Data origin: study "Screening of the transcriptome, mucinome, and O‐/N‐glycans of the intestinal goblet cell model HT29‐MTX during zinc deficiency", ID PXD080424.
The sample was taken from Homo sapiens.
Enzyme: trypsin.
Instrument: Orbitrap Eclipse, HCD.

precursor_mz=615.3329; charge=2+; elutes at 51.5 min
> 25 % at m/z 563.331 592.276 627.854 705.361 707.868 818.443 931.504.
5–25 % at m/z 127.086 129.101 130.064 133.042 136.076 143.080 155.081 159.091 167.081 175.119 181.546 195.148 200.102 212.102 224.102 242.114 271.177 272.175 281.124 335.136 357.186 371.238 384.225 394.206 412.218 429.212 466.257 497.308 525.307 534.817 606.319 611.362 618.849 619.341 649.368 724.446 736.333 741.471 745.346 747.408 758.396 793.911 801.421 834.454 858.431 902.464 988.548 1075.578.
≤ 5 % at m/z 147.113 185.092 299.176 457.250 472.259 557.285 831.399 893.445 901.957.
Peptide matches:
1) GPSGLLLYN(-nh3)GQK, tentative, 50%
2) GPSGLLLYNGQ(-nh3)K, speculative, 25%
Assigned peaks for the first candidate: 818.44 y7+ | 705.36 y6+ | 592.28 y5+ | 1075.58 y10+ | 129.10 y1-H2O+ | 988.55 y9+ | 127.09 a2+ | 155.08 b2+ | 384.23 a5+ | 466.26 y8++ | 412.22 b5+ | 429.21 y4+ | 242.11 b3+ | 801.42 y7-NH3+ | 136.08 Y immonium | 497.31 a6+ | 394.21 b5-H2O+ | 224.10 b3-H2O+ | 525.31 b6+ | 606.32 precursor-H2O++ | 281.12 b4-H2O+ | 147.11 y1+